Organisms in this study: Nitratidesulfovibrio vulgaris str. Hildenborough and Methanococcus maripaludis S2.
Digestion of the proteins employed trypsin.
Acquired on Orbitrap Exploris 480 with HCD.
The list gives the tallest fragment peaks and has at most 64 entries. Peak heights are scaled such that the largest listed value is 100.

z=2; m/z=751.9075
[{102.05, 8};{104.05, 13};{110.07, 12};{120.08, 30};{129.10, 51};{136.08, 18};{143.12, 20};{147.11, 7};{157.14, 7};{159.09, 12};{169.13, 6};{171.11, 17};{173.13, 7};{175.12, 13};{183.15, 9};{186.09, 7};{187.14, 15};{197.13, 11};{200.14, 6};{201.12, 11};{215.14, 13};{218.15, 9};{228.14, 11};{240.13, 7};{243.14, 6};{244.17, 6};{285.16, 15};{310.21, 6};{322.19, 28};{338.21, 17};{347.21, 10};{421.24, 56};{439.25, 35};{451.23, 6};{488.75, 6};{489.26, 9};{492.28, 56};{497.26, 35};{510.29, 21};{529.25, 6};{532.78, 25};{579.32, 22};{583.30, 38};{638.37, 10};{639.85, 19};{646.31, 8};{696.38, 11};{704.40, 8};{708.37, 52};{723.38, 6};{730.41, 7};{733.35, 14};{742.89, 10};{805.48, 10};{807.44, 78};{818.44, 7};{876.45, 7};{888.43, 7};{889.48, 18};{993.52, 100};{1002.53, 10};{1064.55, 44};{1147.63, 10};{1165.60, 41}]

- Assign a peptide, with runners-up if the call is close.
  {"(pyro)-QIITAWVEKEFR": "firm"}

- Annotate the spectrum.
  102.05: E immonium
120.08: F immonium
159.09: W immonium
175.12: y1
187.14: IT-28 internal
197.13: a2
215.14: IT internal
310.21: a3
322.19: y2
338.21: b3
421.24: b4-18
439.25: b4
451.23: y3
488.75: y7-17^2+
492.28: b5-18
497.26: y7^2+
510.29: b5
532.78: y8^2+
579.32: y4
583.30: y9^2+
639.85: y10^2+
696.38: b6
708.37: y5
742.89: precursor-18^2+
807.44: y6
993.52: y7
1064.55: y8
1165.60: y9

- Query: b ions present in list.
  b3, b4, b5 and b6.

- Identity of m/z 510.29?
  The identity of the m/z 510.29 peak is b5: the first 5 residues (QIITA), charge 1+.

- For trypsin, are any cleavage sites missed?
  1; cleavage was missed after K9.